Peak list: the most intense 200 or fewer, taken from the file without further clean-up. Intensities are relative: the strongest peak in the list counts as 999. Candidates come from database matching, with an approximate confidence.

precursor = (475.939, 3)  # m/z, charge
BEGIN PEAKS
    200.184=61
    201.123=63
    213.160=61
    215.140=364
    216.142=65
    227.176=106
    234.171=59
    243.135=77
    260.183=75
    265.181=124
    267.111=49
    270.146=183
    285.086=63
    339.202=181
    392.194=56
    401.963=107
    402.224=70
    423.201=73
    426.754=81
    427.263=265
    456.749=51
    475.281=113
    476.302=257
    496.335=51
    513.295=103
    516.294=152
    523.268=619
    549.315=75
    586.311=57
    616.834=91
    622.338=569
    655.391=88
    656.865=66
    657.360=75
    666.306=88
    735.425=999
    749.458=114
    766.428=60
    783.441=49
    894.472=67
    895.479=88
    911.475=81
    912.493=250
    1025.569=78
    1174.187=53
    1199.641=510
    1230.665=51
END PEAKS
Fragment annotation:
mz,ion
227.176,b2
265.181,y2
456.749,y7++
513.295,y8++
523.268,y4
655.391,y5
656.865,y11++
657.360,y11++ isotope
766.428,y6-NH3
783.441,y6
894.472,y7-H2O
912.493,y7
1025.569,y8
1199.641,y10
ID: IISSIEQK(+4.03)EENK(+4.03)
Certainty: confident
Other contenders: none
PTMs: a SILAC label on K8 and a SILAC label on K12; Chemical formula: C60H96[2H]8N16O23; Theoretical neutral mass: 1424.7962 Da; Bond coverage: 8 of 11; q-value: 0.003; Protein: 14-3-3 protein epsilon (YWHAE, P62258); Protein positions: 62-73; Species: Homo sapiens; Precursor neutral mass: 1424.795 Da

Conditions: Sample organism: Homo sapiens. The sample was digested using trypsin. For these measurements the instrument was Q Exactive HF-X. Fragment m/z values are singly charged equivalents where a charge could be assigned, and as recorded otherwise.